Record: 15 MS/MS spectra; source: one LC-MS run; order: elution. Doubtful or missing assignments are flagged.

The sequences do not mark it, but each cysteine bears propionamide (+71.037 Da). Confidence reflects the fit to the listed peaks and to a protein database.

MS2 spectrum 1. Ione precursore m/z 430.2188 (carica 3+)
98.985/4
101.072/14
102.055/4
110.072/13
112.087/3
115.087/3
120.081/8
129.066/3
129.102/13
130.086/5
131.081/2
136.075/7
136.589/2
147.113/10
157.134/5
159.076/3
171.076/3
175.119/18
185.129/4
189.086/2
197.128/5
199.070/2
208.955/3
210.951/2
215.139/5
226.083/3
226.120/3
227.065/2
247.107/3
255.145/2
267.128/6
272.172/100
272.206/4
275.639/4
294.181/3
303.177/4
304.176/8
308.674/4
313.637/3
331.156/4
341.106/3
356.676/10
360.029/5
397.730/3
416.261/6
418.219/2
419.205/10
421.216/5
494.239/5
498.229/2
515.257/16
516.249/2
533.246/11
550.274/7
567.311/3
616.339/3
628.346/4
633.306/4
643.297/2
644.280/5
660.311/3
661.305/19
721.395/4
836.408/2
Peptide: RFN(deam)NQLQDPR
P(correct): 0.55
Next best: RFNN(deam)QLQDPR (prob. 0.40)
Positional isomers that this scan does not fully resolve.
Organism: Bos taurus
Annotated peaks under the best match: {"y1": 175.119, "y2": 272.172, "y2^2+": 136.589, "y4": 515.257, "y5": 628.346, "b2": 304.176, "b3": 419.205, "b4": 533.246, "b4^2+": 267.128, "b5": 661.305, "b5^2+": 331.156, "y2-NH3": 255.145, "y4-NH3": 498.229, "b5-H2O": 643.297, "b5-NH3": 644.280, "a5": 633.306, "Q immonium": 101.072, "R-NH3 immonium": 112.087, "F immonium": 120.081}

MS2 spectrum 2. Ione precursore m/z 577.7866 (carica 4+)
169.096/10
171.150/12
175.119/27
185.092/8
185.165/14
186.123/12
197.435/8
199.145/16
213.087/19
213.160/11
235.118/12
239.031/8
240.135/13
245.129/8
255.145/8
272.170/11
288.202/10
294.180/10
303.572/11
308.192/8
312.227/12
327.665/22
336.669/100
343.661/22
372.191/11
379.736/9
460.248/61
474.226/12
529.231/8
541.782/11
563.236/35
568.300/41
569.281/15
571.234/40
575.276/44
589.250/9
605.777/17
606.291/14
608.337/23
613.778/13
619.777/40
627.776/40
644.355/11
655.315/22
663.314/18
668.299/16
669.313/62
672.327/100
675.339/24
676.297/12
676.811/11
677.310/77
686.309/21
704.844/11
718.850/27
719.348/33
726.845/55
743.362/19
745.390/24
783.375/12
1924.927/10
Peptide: SGYH(ox)QAASEHGLVVIAPDTSPR
P(correct): 0.20
Next best: SGYHQAASEH(ox)GLVVIAPDTSPR (prob. 0.15)
Positional isomers that this scan does not fully resolve.
Annotated peaks under the best match: {"y1": 175.119, "y2": 272.170, "y4": 460.248, "y5": 575.276, "y6": 672.327, "y6^2+": 336.669, "y7": 743.362, "y7^2+": 372.191, "b11^2+": 571.234, "b12^2+": 627.776, "b13^2+": 677.310, "b14^2+": 726.845, "b15^2+": 783.375, "y2-NH3": 255.145, "y6-H2O^2+": 327.665, "b13-H2O^2+": 668.299, "int(AP)": 169.096, "int(VV-CO)": 171.150, "int(SP)": 185.092, "int(LV-CO)": 185.165, "int(VV)": 199.145, "int(PD)": 213.087, "int(LV)": 213.160, "int(LVV)": 312.227}

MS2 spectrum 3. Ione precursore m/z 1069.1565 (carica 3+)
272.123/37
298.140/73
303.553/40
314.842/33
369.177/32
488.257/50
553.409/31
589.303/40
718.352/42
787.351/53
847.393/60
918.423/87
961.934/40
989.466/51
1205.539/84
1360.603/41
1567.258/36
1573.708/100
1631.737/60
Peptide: LLETPYGGEAEAEAAEPAEASEAAEETGGAAGR selected as M+1
P(correct): 0.90
PTMs: none
Elemental formula: C133H206N36O56
Intensity explained: 82%
Bond coverage: 9 of 32
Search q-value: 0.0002
Organism: Bos taurus
Stretches of unproven order: L1-E13, A14-E16, P17-A20, S21-E22, G28-R33
Annotated peaks: {"y6": 488.257, "y7": 589.303, "y8": 718.352, "y9": 847.393, "y10": 918.423, "y11": 989.466, "y13": 1205.539, "y17": 1573.708, "y17^2+": 787.351, "b13": 1360.603, "b16": 1631.737, "int(AEA)": 272.123, "int(AEP)": 298.140, "int(AAEP)": 369.177}

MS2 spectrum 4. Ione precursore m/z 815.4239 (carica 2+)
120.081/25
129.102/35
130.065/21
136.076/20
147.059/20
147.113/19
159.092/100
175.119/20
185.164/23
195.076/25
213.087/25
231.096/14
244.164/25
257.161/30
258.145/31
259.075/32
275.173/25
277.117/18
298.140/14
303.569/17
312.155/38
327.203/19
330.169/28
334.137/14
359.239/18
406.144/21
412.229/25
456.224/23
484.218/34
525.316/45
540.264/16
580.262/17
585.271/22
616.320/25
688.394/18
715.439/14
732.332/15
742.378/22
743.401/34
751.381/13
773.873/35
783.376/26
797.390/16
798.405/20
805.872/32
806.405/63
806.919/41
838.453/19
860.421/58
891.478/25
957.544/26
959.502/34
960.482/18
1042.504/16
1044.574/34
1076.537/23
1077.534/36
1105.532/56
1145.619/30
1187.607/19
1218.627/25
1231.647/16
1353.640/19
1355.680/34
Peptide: ETVLDIVPTDIHQK, carrying a sodium ion in place of a proton (+21.982 Da) at an undetermined site
P(correct): 0.90
Organism: Bos taurus
Annotated peaks: {"y1": 147.113, "y2": 275.173, "y3": 412.229, "y4": 525.316, "y7": 860.421, "y8": 959.502, "y10": 1187.607, "b2": 231.096, "b3": 330.169, "b10": 1105.532, "b11": 1218.627, "b12": 1355.680, "b13^2+": 742.378, "y1-H2O": 129.102, "y2-H2O": 257.161, "y2-NH3": 258.145, "b2-H2O": 213.087, "b3-H2O": 312.155, "b5-H2O": 540.264, "prec-H2O^2+": 806.405, "prec-NH3^2+": 806.919}

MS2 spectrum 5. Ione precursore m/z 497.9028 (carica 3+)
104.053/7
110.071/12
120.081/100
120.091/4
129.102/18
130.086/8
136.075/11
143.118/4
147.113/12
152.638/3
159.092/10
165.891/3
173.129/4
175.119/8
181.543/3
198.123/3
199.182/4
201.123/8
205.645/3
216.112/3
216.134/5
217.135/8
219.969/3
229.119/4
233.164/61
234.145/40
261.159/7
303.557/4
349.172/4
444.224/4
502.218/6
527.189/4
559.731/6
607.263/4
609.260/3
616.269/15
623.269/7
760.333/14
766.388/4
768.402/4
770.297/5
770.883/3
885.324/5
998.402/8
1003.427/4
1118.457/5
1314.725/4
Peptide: FILDGWHE(me)MDSK
P(correct): 0.85
PTMs: methylation on E8
Elemental formula: C68H98N16O20S
Error: +0.1 ppm
Intensity explained: 77%
Bond coverage: 8 of 11
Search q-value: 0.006
Stretches of unproven order: F1-I2, G5-W6, E8-M9
Annotated peaks: {"y1": 147.113, "y2": 234.145, "y3": 349.172, "y5": 623.269, "y6": 760.333, "y8": 1003.427, "y8^2+": 502.218, "y9": 1118.457, "y9^2+": 559.731, "y10^2+": 616.269, "b2": 261.159, "y1-H2O": 129.102, "y1-NH3": 130.086, "y2-H2O": 216.134, "y10-H2O^2+": 607.263, "a2": 233.164, "int(LD-CO)": 201.123, "int(LD)": 229.119, "int(HE(me)MD)": 527.189, "M immonium": 104.053, "H immonium": 110.071, "F immonium": 120.081, "W immonium": 159.092}

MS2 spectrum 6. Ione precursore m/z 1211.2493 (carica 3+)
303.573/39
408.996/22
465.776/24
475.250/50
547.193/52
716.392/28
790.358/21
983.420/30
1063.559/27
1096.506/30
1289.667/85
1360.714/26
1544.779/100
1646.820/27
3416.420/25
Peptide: DHFM(ox)PPELLQSQSDTLETPSAPESFIQINVDK selected as M+2
P(correct): 0.80
Next best: DH(ox)FMPPELLQSQSDTLETPSAPESFIQINVDK selected as M+2 (prob. 0.05)
Positional isomers that this scan does not fully resolve.
Organism: Bos taurus
Annotated peaks under the best match: {"y4": 475.250, "y6": 716.392, "y9": 1063.559, "y11": 1289.667, "y12": 1360.714, "y14": 1544.779, "b4": 547.193, "b8": 983.420, "b9": 1096.506}

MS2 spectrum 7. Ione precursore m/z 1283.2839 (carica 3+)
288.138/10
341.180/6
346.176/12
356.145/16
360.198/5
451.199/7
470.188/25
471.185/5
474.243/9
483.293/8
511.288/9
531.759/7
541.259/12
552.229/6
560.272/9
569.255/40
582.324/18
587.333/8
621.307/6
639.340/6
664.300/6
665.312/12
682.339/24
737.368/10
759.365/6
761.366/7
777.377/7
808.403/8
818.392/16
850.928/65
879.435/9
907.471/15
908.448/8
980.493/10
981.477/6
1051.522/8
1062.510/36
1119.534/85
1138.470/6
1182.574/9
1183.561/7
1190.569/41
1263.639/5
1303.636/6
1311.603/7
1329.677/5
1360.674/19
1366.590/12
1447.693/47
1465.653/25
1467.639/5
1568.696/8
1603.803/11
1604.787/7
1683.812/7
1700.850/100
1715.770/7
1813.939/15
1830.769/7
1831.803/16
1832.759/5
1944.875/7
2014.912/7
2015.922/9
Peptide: ASSTGM(ox)IIMDDVEVPEENVLPGVSGLAGPFGCLNNAR selected as M+1
P(correct): 0.95
PTMs: oxidation on M6
Elemental formula: C163H264N44O57S3
Intensity explained: 73%
Bond coverage: 18 of 36
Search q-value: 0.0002
Organism: Bos taurus
Stretches of unproven order: A1-I7, M9-D11, V12-E13, P15-V19, G22-V23, G25-L26, P29-F30, N35-R37
Annotated peaks: {"y3": 360.198, "y4": 474.243, "y5": 587.333, "y6": 761.366, "y7": 818.392, "y9": 1062.510, "y9^2+": 531.759, "y10": 1119.534, "y10^2+": 560.272, "y11": 1190.569, "y13": 1360.674, "y14": 1447.693, "y16": 1603.803, "y17": 1700.850, "y17^2+": 850.928, "y18": 1813.939, "y18^2+": 907.471, "b7": 664.300, "b8": 777.377, "b11": 1138.470, "b13": 1366.590, "b14": 1465.653, "y17-NH3": 1683.812, "y23-H2O^2+": 1182.574, "b8-H2O": 759.365, "int(CL)": 288.138, "int(PGVS)": 341.180, "int(PEE)": 356.145, "int(PEEN)": 470.188, "int(PGVSGL)": 511.288, "int(PEENV)": 569.255, "int(PEENVL)": 682.339}

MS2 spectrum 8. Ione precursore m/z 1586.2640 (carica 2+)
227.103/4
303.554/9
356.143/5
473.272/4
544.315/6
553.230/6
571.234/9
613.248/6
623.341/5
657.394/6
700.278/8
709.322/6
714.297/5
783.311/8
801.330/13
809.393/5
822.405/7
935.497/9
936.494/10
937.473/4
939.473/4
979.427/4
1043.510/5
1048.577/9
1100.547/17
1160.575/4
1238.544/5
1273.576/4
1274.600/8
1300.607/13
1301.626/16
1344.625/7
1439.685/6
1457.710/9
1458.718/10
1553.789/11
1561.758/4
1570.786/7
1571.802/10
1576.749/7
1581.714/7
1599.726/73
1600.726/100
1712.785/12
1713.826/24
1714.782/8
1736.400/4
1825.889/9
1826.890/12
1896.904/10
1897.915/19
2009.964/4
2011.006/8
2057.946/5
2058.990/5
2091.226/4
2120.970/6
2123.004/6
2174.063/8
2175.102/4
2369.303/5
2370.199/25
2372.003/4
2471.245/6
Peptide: SPEEGAETPVYLALLPSDAEGPHGEFISEK selected as M+2
P(correct): 0.90
PTMs: none
Elemental formula: C141H213N33O50
Intensity explained: 62%
Bond coverage: 12 of 29
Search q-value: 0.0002
Organism: Bos taurus
Stretches of unproven order: S1-A6, P9-L12, P16-D18, A19-E20, P22-H23, G24-E25, F26-K30
Annotated peaks: {"y5": 623.341, "y7": 809.393, "y9": 1043.510, "y10": 1100.547, "y12": 1300.607, "y15": 1599.726, "y16": 1712.785, "y17": 1825.889, "y18": 1896.904, "b6": 571.234, "b7": 700.278, "b8": 801.330, "b12": 1273.576, "b13": 1344.625, "b14": 1457.710, "b15": 1570.786, "y15-H2O": 1581.714, "b6-H2O": 553.230, "b8-H2O": 783.311, "b10-H2O": 979.427, "b14-H2O": 1439.685, "prec-NH3^2+": 1576.749, "int(PEE)": 356.143, "int(PVYL)": 473.272, "int(PVYLAL)": 657.394, "b14 M+1": 1458.718, "b15 M+1": 1571.802, "y15 M+1": 1600.726, "y17 M+1": 1826.890, "y18 M+1": 1897.915}

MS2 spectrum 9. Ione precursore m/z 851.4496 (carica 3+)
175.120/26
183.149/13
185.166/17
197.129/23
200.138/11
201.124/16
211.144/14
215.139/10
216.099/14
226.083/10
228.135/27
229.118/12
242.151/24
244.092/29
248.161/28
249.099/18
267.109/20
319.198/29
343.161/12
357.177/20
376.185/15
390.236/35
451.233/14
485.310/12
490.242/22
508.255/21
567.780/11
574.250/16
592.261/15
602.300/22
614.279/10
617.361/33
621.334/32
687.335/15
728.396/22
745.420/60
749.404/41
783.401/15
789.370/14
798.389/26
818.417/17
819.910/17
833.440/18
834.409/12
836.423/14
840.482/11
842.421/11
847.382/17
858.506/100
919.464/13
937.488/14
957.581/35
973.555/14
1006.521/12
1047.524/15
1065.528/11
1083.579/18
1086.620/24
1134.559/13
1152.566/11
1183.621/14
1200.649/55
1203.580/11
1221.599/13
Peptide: Q(deam)HLQIQSTQSSLNEVIQNLAATK
P(correct): 0.99
PTMs: deamidation on Q1
Elemental formula: C108H182N32O39
Error: +1.1 ppm
Intensity explained: 73%
Bond coverage: 17 of 22
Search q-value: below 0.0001
Stretches of unproven order: Q1-H2, L3-Q4, S11-L12, N18-L19, T22-K23
Annotated peaks: {"y2": 248.161, "y3": 319.198, "y4": 390.236, "y6": 617.361, "y7": 745.420, "y8": 858.506, "y9": 957.581, "y10": 1086.620, "y11": 1200.649, "b2": 267.109, "b4": 508.255, "b5": 621.334, "b6": 749.404, "b7": 836.423, "b8": 937.488, "b9": 1065.528, "b10": 1152.566, "b14^2+": 798.389, "y5-H2O": 485.310, "y7-NH3": 728.396, "y8-H2O": 840.482, "y11-NH3": 1183.621, "b2-H2O": 249.099, "b4-H2O": 490.242, "b7-H2O": 818.417, "b8-H2O": 919.464, "b9-H2O": 1047.524, "b10-H2O": 1134.559, "b10-H2O^2+": 567.780, "b11-H2O": 1221.599, "b14-H2O^2+": 789.370, "int(LN-CO)": 200.138, "int(SL)": 201.124, "int(QS)": 216.099, "int(NE-H2O)": 226.083, "int(LN)": 228.135, "int(EV)": 229.118, "int(LQ)": 242.151, "int(NE)": 244.092, "int(NEV)": 343.161, "int(LNE)": 357.177}

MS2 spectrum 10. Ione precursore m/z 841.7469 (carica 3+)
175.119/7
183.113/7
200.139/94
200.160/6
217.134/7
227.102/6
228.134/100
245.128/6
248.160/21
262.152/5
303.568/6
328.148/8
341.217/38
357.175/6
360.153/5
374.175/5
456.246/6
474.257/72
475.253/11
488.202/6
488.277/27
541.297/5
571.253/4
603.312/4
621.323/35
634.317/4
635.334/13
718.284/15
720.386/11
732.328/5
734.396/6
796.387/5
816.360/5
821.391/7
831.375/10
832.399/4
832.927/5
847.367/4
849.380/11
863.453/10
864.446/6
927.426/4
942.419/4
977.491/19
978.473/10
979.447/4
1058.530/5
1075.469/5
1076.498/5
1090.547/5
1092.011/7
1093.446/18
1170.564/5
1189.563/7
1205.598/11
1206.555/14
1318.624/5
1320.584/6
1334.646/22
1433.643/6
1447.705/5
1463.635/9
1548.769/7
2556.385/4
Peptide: NIIPFDQM(ox)TIEDLNE(me)VFPETK
P(correct): 0.85
PTMs: oxidation on M8 and methylation on E15
Elemental formula: C113H175N25O38S
Error: -2.5 ppm
Intensity explained: 64%
Bond coverage: 13 of 20
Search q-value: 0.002
Organism: Bos taurus
Stretches of unproven order: N1-I2, P4-M8, P18-E19, T20-K21
Annotated peaks: {"y2": 248.160, "y4": 474.257, "y5": 621.323, "y6": 720.386, "y7": 863.453, "y8": 977.491, "y10": 1205.598, "y10^2+": 603.312, "y11": 1334.646, "y12": 1447.705, "y13": 1548.769, "y18^2+": 1092.011, "b2": 228.134, "b3": 341.217, "b9": 1076.498, "b11": 1318.624, "b12": 1433.643, "y4-H2O": 456.246, "a2": 200.139, "int(PF-CO)": 217.134, "int(PE)": 227.102, "int(PF)": 245.128, "int(PET)": 328.148, "int(NE(me)V)": 357.175, "int(PFD)": 360.153}

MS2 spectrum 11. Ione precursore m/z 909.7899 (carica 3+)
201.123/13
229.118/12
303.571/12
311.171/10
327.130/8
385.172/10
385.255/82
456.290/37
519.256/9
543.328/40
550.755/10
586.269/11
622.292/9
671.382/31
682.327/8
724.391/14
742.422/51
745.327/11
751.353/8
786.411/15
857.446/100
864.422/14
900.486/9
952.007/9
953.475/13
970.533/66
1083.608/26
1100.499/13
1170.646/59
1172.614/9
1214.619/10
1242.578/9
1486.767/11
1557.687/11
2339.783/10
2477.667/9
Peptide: VAGTW(kyn)YSLAM(ox)AASDISLLDAQSAPLR
P(correct): 0.90
PTMs: oxidation to kynurenine on W5 and oxidation on M10
Elemental formula: C119H191N31O40S
Error: -3.9 ppm
Intensity explained: 77%
Bond coverage: 14 of 25
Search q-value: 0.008
Stretches of unproven order: V1-W5, S7-A9, S13-I15, P24-R26
Annotated peaks: {"y3": 385.255, "y4": 456.290, "y5": 543.328, "y6": 671.382, "y7": 742.422, "y8": 857.446, "y9": 970.533, "y10": 1083.608, "y11": 1170.646, "b5": 519.256, "b6": 682.327, "b9": 953.475, "b10": 1100.499, "b12": 1242.578, "b4-H2O": 311.171, "b7-H2O": 751.353, "b8-H2O": 864.422, "int(SL)": 201.123, "int(DI)": 229.118}

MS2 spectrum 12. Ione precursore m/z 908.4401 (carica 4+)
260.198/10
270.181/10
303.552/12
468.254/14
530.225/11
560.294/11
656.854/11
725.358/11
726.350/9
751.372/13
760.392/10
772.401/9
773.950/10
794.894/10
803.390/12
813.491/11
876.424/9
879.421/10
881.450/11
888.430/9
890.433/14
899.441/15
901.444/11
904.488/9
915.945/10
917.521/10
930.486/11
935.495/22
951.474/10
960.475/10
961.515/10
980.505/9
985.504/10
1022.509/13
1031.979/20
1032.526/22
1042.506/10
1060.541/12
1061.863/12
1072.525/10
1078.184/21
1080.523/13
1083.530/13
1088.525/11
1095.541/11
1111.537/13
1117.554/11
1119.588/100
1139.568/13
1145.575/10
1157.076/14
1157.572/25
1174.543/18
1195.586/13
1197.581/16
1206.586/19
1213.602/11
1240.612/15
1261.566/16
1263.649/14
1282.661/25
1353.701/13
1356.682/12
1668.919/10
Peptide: VDMTTEEIDALVHQEIISHDAYPSPLGYGGFPK selected as M+1
P(correct): 0.85
Next best: VDMTTEEIDALVHQ(deam)EIISHDAYPSPLGYGGFPK (prob. 0.05)
Deamidation and a 13C precursor both add about 1 Da.
PTMs: none
Elemental formula: C163H245N39O53S
Intensity explained: 45%
Bond coverage: 13 of 32
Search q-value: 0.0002
Organism: Bos taurus
Stretches of unproven order: V1-M3, T5-L11, Q14-S18, H19-D20, P23-S24, P25-L26, G27-Y28, F31-K33
Annotated peaks under the best match: {"y7": 725.358, "y9": 935.495, "y9^2+": 468.254, "y11": 1119.588, "y11^2+": 560.294, "y12": 1282.661, "y13": 1353.701, "y15^2+": 803.390, "y20^2+": 1088.525, "y21^2+": 1157.076, "y22^2+": 1206.586, "y29^3+": 1061.863, "y30^3+": 1095.541, "b21^2+": 1174.543, "b28^3+": 1042.506, "b30^3+": 1080.523, "y14-NH3^2+": 726.350, "y18-NH3^2+": 951.474, "y22-H2O^2+": 1197.581, "b5-H2O": 530.225, "b17-H2O^2+": 960.475, "b19-H2O^2+": 1072.525, "y21^2+ M+1": 1157.572}

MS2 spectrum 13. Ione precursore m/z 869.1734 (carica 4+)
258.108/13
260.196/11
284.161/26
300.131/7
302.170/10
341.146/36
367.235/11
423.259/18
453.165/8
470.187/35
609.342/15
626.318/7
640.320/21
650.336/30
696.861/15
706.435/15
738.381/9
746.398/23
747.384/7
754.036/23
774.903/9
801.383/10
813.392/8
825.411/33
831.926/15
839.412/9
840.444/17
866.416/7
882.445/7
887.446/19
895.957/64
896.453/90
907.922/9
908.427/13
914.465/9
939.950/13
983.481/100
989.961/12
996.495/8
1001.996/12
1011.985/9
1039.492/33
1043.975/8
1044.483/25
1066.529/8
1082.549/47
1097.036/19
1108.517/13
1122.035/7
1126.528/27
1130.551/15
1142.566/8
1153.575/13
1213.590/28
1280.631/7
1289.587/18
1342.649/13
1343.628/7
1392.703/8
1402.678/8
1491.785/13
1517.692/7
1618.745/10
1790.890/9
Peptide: LPSCSLEIIDHIVGNQPDQEMVSASEWYLK selected as M+1
P(correct): 0.98
PTMs: only the fixed ones
Elemental formula: C153H238N38O50S2
Intensity explained: 60%
Bond coverage: 19 of 29
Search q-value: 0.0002
Organism: Bos taurus
Stretches of unproven order: L1-E7, I9-D10, P17-D18, Q19-E20, L29-K30
Annotated peaks: {"y2": 260.196, "y3": 423.259, "y4": 609.342, "y5": 738.381, "y6": 825.411, "y7": 896.453, "y8": 983.481, "y9": 1082.549, "y10": 1213.590, "b7": 801.383, "b8": 914.465, "b10": 1142.566, "b11^2+": 640.320, "b12": 1392.703, "b12^2+": 696.861, "b13": 1491.785, "b13^2+": 746.398, "b14^2+": 774.903, "b15^2+": 831.926, "b16": 1790.890, "b16^2+": 895.957, "b18^2+": 1001.996, "b20^2+": 1130.551, "b16-NH3^2+": 887.446, "b20-NH3^2+": 1122.035, "int(QE)": 258.108, "int(GNQ)": 300.131, "int(QPD)": 341.146, "int(PDQE)": 470.187}

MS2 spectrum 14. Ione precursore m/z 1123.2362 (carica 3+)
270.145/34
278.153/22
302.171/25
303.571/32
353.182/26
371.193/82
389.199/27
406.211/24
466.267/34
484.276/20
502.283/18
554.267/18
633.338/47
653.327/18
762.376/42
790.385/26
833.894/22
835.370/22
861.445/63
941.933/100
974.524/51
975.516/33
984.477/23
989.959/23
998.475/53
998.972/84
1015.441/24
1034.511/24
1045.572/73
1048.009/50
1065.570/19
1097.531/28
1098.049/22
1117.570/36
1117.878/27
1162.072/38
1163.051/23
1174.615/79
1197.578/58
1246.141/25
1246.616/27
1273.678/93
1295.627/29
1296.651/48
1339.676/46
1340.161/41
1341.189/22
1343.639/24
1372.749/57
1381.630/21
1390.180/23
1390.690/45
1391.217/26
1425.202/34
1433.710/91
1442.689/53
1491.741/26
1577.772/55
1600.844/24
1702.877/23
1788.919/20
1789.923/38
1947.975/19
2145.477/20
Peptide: TLSSISTSTDAASVVHSTDLVVEAIVENLQMK and a sodium ion in place of a proton (+21.982 Da), position not fixed by the fragments
P(correct): 0.90
Organism: Bos taurus
Annotated peaks: {"y2": 278.153, "y3": 406.211, "y5": 633.338, "y6": 762.376, "y7": 861.445, "y8": 974.524, "y9": 1045.572, "y10": 1174.615, "y11": 1273.678, "y12": 1372.749, "y14": 1600.844, "y16": 1788.919, "y25^2+": 1339.676, "y26^2+": 1390.180, "y27^2+": 1433.710, "b3": 302.171, "b4": 389.199, "b5": 502.283, "b10": 1015.441, "b14": 1343.639, "b15": 1442.689, "b16^2+": 790.385, "b17^2+": 833.894, "b19^2+": 941.933, "b20^2+": 998.475, "b21^2+": 1048.009, "b22^2+": 1097.531, "b23^2+": 1162.072, "b24^2+": 1197.578, "b28^2+": 1425.202, "b4-H2O": 371.193, "b5-H2O": 484.276, "prec-NH3^3+": 1117.570, "b20^2+ M+1": 998.972, "y26^2+ M+1": 1390.690, "y16 M+1": 1789.923}

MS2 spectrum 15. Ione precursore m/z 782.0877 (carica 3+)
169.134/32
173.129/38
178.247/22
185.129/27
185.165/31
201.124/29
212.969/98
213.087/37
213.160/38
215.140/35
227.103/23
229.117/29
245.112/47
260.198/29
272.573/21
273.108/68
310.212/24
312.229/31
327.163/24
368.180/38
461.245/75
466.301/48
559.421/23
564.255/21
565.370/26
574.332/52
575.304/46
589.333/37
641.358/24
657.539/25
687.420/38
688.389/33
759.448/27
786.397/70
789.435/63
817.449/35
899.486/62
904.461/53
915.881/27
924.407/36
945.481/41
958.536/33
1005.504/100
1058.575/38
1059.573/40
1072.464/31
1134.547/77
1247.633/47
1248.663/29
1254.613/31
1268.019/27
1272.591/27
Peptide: E(me)EIFGPVLVVLETDTLDEAIK
P(correct): 0.45
Next best: EE(me)IFGPVLVVLETDTLDEAIK (prob. 0.45)
Positional isomers that this scan does not fully resolve.
Organism: Bos taurus
Annotated peaks under the best match: {"y2": 260.198, "y5": 575.304, "y6": 688.389, "y7": 789.435, "y8": 904.461, "y9": 1005.504, "y10": 1134.547, "y11": 1247.633, "b2": 273.108, "b7": 786.397, "b8": 899.486, "b3-H2O": 368.180, "a2": 245.112, "int(PVL)": 310.212, "int(VLV)": 312.229}

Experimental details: Taxon: Bos taurus. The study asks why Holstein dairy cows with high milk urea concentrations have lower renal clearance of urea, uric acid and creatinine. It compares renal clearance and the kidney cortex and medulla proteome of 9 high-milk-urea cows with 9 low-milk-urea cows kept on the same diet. Sample conditions: strain: German Holstein; material: kidney cortex and medulla; medium: total mixed ration, 15% crude protein. Protein cleavage by trypsin. The mass spectrometer used for acquisition was Q Exactive HF.